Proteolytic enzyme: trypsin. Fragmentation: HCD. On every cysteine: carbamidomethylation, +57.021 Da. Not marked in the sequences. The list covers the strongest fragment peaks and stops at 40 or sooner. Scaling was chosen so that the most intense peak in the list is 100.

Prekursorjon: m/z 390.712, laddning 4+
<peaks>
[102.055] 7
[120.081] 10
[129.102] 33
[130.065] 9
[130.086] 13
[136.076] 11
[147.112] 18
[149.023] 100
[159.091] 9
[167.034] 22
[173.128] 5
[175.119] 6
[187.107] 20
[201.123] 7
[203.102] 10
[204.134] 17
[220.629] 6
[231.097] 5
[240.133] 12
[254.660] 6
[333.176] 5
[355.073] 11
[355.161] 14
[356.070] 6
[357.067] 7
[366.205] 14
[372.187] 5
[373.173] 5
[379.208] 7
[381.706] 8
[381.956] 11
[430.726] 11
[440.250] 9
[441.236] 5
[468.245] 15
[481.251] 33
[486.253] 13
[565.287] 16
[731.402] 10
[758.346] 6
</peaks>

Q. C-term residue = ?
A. Lysine [K].

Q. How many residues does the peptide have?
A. A total of 13 residues.

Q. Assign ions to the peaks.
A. 102.055 a1 | 129.102 y1-H2O | 130.086 y1-NH3 | 147.112 y1 | 187.107 y2-NH3 | 204.134 y2 | 240.133 b2-H2O | 333.176 y3 | 355.161 b3-H2O | 366.205 y6 2+ | 373.173 b3 | 430.726 y7 2+ | 468.245 b4-H2O | 481.251 y8 2+ | 486.253 b4 | 731.402 y6

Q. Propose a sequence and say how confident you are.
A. EKDILTELREEGK
Confidence: 99%

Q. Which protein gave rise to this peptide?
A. E3 ubiquitin-protein ligase TRIM69 (TRIM69, Q86WT6), residues 218 to 230.

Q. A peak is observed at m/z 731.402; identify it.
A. m/z 731.402 = y6; the last 6 residues (LREEGK), charge 1+.

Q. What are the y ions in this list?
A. y1, y2, y3, y6, y7 and y8.